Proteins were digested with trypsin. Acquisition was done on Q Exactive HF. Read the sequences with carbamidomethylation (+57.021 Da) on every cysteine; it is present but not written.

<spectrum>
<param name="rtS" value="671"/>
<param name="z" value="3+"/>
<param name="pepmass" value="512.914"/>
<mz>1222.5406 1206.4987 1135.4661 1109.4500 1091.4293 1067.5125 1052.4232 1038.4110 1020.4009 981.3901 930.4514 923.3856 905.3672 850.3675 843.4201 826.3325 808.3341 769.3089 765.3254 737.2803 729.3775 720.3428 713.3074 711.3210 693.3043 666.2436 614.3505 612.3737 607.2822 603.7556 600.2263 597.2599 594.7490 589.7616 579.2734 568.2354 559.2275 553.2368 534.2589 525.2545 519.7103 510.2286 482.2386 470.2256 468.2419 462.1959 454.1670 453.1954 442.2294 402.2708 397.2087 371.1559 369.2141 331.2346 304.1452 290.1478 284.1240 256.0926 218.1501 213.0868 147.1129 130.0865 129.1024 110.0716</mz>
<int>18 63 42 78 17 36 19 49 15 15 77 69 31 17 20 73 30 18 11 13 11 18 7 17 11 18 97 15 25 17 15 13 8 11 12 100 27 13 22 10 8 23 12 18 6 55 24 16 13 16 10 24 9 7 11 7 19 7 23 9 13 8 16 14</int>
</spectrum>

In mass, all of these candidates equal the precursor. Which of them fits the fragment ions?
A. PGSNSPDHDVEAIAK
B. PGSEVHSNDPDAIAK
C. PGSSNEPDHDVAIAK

Final answer: B, PGSEVHSNDPDAIAK.

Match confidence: 99%
Ions assigned: 568.2354 (b(11)²⁺) | 614.3505 (y(6)) | 930.4514 (y(9)) | 923.3856 (b(9)) | 1206.4987 (b(12)) | 462.1959 (b(9)²⁺) | 1135.4661 (b(11)) | 1067.5125 (y(10)) | 905.3672 (b(9)-H2O) | 559.2275 (b(11)-H2O²⁺) | 607.2822 (b(6)) | 371.1559 (b(4)) | 454.1670 (internal-HSND) | 218.1501 (y(2)) | 534.2589 (y(10)²⁺) | 843.4201 (y(8)) | 284.1240 (internal-PDA) | 470.2256 (b(5)) | 720.3428 (y(14)²⁺) | 603.7556 (b(12)²⁺) | 453.1954 (b(9)-H2O²⁺) | 129.1024 (y(1)-H2O) | 402.2708 (y(4)) | 110.0716 (immonium H) | 442.2294 (a(5)) | 147.1129 (y(1)) | 304.1452 (b(6)²⁺) | 729.3775 (y(7)) | 525.2545 (y(10)-H2O²⁺) | 397.2087 (internal-PDAI) | 213.0868 (internal-DP) | 130.0865 (y(1)-NH3) | 594.7490 (b(12)-H2O²⁺) | 331.2346 (y(3)) | 468.2419 (internal-PDAIA)